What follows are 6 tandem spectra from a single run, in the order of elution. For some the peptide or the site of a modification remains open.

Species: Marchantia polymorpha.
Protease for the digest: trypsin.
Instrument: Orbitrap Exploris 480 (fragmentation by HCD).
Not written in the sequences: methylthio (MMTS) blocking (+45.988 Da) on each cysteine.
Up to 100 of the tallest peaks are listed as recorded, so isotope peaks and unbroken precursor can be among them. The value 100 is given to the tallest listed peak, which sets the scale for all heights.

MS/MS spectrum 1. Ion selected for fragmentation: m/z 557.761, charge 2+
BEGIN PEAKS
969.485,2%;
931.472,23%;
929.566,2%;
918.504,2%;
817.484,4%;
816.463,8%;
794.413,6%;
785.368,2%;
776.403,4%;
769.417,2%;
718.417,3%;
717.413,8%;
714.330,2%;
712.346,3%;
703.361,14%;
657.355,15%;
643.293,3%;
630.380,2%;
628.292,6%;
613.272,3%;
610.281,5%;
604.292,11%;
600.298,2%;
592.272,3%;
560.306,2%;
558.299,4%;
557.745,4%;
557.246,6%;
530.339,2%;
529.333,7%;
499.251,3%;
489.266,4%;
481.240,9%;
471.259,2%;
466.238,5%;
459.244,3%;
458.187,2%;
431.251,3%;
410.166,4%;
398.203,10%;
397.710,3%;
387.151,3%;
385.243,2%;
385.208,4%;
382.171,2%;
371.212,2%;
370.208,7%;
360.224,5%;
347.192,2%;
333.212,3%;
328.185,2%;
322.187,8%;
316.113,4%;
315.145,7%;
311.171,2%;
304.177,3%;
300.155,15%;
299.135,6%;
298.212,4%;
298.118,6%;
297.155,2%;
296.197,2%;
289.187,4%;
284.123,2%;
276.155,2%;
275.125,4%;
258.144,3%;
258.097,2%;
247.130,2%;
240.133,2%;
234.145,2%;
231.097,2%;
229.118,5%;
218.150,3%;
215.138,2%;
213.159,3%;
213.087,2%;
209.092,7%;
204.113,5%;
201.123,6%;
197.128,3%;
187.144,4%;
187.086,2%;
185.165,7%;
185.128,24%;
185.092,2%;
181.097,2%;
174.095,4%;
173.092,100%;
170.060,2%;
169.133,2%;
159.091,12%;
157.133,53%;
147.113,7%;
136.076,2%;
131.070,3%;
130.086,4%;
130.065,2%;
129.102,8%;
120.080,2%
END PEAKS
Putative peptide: no peptide assigned
Some peaks fit a peptide that may have been co-isolated: AIDLVDEAAAK, 2+, precursor 558.30. Ions: y1 147.113, b2 185.128, y2 218.150, y3 289.187, b3 300.155, y4 360.224, y5 489.266, y6 604.292, y7 703.361, y9 931.472, b10 969.485

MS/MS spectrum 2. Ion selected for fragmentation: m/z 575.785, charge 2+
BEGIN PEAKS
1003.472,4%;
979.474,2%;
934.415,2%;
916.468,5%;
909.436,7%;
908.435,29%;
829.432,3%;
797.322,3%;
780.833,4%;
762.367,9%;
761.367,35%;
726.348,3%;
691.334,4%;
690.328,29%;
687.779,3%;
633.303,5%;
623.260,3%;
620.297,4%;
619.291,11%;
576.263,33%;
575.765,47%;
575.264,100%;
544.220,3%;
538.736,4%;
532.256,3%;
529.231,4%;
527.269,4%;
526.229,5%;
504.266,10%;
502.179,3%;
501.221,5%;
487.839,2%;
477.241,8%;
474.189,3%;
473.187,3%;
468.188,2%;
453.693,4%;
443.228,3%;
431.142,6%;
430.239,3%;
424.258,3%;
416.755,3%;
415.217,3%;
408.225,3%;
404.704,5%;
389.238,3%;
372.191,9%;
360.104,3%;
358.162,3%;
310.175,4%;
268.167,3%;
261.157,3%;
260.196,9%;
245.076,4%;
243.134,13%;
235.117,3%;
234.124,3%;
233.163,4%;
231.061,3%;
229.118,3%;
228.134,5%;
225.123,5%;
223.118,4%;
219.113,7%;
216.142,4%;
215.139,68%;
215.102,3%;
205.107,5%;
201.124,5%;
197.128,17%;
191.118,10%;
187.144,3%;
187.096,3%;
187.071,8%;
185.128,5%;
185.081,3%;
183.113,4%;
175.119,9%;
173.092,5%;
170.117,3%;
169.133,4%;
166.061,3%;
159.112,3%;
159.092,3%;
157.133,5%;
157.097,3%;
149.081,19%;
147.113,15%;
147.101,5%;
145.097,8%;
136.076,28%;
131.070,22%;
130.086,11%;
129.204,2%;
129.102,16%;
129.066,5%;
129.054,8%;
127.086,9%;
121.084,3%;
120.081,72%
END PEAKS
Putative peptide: EIFAADDELK (99%)
Peak assignments:
120.081 → Imm-F
121.084 → Imm-F 13C
129.102 → y1-H2O
130.086 → y1-NH3
147.113 → y1
187.071 → internal-AD
191.118 → internal-FA-CO
215.139 → a2
216.142 → a2 13C
219.113 → internal-FA
225.123 → b2-H2O
231.061 → internal-DD
233.163 → internal-IF-CO
243.134 → b2
245.076 → internal-DE
260.196 → y2
261.157 → internal-IF
358.162 → internal-DEL
360.104 → internal-DDE
372.191 → b3-H2O
389.238 → y3
431.142 → internal-ADDE
443.228 → b4-H2O
473.187 → internal-DDEL
504.266 → y4
619.291 → y5
620.297 → y5 13C
690.328 → y6
691.334 → y6 13C
761.367 → y7
762.367 → y7 13C
908.435 → y8
909.436 → y8 13C

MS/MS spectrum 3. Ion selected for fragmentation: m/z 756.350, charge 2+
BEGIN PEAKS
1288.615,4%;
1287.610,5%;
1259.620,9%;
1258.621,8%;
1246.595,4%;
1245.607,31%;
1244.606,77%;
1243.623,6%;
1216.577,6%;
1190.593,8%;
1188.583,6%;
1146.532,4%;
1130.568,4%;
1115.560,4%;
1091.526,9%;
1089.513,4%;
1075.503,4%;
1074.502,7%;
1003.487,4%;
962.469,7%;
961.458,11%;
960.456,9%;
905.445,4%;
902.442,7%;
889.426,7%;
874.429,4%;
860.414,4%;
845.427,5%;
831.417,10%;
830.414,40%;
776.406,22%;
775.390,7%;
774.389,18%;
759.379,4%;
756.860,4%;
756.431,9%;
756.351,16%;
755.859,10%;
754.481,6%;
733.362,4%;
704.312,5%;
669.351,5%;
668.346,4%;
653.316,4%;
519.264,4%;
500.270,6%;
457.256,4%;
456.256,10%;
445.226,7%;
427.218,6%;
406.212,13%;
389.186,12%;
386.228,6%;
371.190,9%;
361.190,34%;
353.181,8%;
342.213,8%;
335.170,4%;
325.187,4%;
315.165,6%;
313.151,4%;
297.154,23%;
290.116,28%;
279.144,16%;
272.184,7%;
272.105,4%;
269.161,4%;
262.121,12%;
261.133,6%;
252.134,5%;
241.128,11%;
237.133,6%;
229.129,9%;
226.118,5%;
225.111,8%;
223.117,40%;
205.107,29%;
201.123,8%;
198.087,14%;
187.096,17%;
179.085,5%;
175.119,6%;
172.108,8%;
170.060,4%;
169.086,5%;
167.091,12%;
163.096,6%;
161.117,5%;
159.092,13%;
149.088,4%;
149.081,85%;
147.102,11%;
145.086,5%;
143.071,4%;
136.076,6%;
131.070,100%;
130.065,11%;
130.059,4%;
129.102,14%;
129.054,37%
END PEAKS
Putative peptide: no reliable match

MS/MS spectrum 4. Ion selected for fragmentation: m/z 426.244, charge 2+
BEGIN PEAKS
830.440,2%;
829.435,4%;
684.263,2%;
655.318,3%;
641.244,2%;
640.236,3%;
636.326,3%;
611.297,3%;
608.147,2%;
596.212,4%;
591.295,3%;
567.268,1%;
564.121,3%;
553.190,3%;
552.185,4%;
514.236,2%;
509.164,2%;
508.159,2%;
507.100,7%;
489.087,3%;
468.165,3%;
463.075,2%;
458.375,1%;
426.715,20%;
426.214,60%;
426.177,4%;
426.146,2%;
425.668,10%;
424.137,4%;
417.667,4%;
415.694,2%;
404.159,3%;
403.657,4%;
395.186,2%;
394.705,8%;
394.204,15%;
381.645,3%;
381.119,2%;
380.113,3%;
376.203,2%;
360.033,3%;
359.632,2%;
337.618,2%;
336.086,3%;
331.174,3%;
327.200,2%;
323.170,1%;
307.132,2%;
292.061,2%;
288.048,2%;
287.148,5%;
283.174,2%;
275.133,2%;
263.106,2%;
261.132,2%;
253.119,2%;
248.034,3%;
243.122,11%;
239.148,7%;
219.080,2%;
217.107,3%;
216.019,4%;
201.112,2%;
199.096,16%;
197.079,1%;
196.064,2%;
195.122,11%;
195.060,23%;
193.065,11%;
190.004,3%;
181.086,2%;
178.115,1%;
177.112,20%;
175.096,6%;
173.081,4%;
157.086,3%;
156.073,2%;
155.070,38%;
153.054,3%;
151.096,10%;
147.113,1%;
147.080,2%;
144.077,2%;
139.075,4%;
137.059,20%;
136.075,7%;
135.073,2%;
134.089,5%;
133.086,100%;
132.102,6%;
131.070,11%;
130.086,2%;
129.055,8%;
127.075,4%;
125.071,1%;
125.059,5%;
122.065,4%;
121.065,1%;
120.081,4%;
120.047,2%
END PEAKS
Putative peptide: none found

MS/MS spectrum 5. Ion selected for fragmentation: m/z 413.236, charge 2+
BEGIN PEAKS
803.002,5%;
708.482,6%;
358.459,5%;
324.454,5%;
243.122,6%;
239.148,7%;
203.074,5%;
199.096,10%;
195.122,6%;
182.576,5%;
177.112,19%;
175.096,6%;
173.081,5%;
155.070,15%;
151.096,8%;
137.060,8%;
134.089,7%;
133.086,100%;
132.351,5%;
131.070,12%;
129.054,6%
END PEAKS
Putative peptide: not identified

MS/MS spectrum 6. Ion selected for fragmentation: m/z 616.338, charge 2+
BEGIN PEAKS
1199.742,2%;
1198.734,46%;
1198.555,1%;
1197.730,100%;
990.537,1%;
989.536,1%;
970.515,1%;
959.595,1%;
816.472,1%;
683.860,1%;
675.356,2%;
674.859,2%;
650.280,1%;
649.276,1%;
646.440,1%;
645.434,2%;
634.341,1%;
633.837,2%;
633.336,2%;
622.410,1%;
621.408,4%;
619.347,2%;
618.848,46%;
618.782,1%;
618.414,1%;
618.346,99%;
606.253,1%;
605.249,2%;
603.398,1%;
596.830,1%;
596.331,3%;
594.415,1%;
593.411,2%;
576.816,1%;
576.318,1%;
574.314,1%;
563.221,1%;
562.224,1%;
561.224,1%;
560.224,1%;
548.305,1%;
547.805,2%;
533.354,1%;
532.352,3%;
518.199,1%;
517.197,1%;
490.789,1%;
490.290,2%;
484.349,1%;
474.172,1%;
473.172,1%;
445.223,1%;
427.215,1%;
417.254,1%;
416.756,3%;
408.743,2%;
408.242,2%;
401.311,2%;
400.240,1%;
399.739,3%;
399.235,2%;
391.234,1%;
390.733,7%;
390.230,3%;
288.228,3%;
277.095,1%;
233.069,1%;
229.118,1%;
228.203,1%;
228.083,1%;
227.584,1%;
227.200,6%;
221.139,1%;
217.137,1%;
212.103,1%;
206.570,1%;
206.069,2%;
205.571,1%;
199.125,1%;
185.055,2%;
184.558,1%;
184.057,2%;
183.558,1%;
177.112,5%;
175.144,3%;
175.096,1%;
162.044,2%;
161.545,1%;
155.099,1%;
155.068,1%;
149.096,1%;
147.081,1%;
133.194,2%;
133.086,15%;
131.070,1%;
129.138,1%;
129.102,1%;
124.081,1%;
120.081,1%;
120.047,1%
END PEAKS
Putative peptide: no confident match